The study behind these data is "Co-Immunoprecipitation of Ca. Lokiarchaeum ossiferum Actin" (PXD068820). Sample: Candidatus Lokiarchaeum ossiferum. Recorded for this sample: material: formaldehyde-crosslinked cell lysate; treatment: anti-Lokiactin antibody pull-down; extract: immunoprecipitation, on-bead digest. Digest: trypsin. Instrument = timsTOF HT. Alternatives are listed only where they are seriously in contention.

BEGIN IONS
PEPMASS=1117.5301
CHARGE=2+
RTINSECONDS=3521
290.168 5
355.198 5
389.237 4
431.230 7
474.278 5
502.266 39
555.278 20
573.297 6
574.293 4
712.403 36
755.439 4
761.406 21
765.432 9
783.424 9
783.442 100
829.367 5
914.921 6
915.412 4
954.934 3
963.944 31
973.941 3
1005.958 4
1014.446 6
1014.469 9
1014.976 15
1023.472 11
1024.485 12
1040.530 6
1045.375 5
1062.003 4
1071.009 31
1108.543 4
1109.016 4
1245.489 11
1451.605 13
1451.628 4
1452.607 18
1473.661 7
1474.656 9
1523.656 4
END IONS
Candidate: APSVFPLAPC(+57.02)C(+57.02)GDTPSSTVTLG
Reliability: 90%
Theoretical neutral mass: 2233.0395 Da | Matched intensity: 57% | Backbone bonds with an ion: 8 of 21 | Precursor neutral mass: 2233.046 Da | Peptide ends: one end was not made by the enzyme | Order not shown by the fragments: A1-V4, P6-L7, P9-C10, C11-T14, P15-T18, T20-G22
Fragment ions: y3+ (290.168), y4+ (389.237), y8+ (761.406), y14+ (1451.605), b4+ (355.198), b5+ (502.266), b7+ (712.403), b8+ (783.442), b10+ (1040.530), b14+ (1473.661), b8-H2O+ (765.432), prec-H2O++ (1108.543), prec-NH3++ (1109.016), internal-PSVF (431.230), y14+ 13C (1452.607), b14+ 13C (1474.656)